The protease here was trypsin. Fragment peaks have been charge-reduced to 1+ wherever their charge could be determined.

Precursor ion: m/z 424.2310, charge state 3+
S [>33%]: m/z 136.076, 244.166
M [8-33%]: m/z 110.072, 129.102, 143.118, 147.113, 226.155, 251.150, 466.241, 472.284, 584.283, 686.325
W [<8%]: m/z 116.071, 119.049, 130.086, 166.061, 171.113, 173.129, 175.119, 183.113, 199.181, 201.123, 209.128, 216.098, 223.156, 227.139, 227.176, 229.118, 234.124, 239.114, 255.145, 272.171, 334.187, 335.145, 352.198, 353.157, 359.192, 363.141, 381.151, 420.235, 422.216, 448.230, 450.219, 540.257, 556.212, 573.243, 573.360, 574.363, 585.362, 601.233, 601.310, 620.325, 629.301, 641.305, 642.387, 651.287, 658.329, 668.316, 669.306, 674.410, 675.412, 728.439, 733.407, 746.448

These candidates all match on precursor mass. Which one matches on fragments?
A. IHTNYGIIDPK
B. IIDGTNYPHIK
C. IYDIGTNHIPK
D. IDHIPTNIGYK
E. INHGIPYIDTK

A, that is, IHTNYGIIDPK.

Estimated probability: 0.99
What each peak is: 110.072 is Imm-H; 129.102 is y1-H2O; 130.086 is y1-NH3; 136.076 is Imm-Y; 143.118 is internal-GI-CO; 147.113 is y1; 171.113 is internal-GI; 199.181 is internal-II-CO; 201.123 is internal-ID-CO; 216.098 is internal-TN; 223.156 is a2; 226.155 is y2-H2O; 227.139 is y2-NH3; 227.176 is internal-II; 229.118 is internal-ID; 239.114 is internal-HT; 244.166 is y2; 251.150 is b2; 334.187 is b3-H2O; 335.145 is internal-HTN-H2O; 352.198 is b3; 353.157 is internal-HTN; 359.192 is y3; 448.230 is b4-H2O; 466.241 is b4; 585.362 is y5; 601.310 is a5; 629.301 is b5; 642.387 is y6; 658.329 is a6; 668.316 is b6-H2O; 669.306 is b6-NH3; 686.325 is b6